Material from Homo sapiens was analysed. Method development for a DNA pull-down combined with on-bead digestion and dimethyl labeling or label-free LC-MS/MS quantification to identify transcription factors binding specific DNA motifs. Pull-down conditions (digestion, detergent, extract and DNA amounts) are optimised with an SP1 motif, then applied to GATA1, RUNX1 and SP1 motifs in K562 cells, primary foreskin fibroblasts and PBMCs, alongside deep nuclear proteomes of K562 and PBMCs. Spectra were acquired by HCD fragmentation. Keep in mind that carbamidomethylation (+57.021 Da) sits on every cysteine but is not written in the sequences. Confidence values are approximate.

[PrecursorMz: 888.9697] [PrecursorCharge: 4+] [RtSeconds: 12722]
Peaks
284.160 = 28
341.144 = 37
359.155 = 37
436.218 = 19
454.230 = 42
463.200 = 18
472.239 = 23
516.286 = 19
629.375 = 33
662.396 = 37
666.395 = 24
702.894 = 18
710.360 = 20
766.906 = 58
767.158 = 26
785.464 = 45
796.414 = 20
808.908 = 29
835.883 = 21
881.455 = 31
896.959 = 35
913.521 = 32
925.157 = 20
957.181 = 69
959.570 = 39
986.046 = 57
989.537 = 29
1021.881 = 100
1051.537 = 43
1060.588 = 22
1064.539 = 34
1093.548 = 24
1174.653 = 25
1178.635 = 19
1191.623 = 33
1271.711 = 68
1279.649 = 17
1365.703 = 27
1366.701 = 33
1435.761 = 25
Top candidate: STTSLPPPPPSHPASQPPLPASHPSQPPVPSLPPR
Probability: 60%
Measured neutral mass: 3551.850 Da
Fragment assignments: 284.160 (int(VPS)); 359.155 (b4-H2O); 472.239 (b5-H2O); 666.395 (y6); 957.181 (y28³⁺); 959.570 (y9); 986.046 (y19²⁺); 989.537 (y29³⁺); 1021.881 (y30³⁺); 1064.539 (b22-NH3²⁺); 1174.653 (y11); 1271.711 (y12)